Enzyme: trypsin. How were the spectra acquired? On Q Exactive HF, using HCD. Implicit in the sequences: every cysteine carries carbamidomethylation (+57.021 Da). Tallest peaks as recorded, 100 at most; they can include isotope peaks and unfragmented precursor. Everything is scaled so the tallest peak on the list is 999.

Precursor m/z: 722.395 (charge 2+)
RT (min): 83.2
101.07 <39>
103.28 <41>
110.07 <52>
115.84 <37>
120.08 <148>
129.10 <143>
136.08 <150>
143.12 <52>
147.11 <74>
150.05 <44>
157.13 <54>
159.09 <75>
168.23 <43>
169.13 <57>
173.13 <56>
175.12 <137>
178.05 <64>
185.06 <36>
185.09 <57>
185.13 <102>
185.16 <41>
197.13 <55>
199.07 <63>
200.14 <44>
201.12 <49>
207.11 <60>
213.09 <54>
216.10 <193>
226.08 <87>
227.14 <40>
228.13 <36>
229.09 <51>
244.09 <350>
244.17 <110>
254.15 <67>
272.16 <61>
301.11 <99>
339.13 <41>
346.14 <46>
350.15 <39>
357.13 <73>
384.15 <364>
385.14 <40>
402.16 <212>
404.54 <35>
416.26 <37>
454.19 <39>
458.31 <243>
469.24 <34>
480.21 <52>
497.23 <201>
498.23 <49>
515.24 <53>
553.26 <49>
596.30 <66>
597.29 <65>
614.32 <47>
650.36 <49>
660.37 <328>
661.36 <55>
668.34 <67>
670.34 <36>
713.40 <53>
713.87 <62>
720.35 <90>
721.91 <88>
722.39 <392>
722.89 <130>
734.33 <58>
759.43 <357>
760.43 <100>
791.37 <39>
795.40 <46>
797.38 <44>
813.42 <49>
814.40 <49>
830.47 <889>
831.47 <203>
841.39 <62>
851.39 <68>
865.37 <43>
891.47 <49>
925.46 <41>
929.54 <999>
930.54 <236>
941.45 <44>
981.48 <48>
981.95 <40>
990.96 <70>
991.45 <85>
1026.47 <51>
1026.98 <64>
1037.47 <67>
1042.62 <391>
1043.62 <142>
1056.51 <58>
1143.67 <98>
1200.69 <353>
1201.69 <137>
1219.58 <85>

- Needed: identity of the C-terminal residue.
  R = arginine.

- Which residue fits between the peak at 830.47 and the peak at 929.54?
  The residue matching the gap of 99.07 is valine (V), residue mass 99.07.

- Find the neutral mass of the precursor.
  From (m/z − 1.00728) × 2 we get 1442.775 Da.

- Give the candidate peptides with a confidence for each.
  NEGTIVAVSDGIIR
Posterior probability: 0.99

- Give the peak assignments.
  175.12 = y1+; 216.10 = a2+; 226.08 = b2-H2O+; 244.09 = b2+; 254.15 = GTI-H2O internal; 272.16 = GTI internal; 301.11 = b3+; 384.15 = b4-H2O+; 402.16 = b4+; 458.31 = y4+; 497.23 = b5-H2O+; 498.23 = b5-H2O+ isotope; 596.30 = b6-H2O+; 597.29 = b6-NH3+; 614.32 = b6+; 660.37 = y6+; 722.39 = prec++; 759.43 = y7+; 830.47 = y8+; 831.47 = y8+ isotope; 929.54 = y9+; 930.54 = y9+ isotope; 1026.47 = b11-NH3+; 1042.62 = y10+; 1143.67 = y11+; 1200.69 = y12+; 1201.69 = y12+ isotope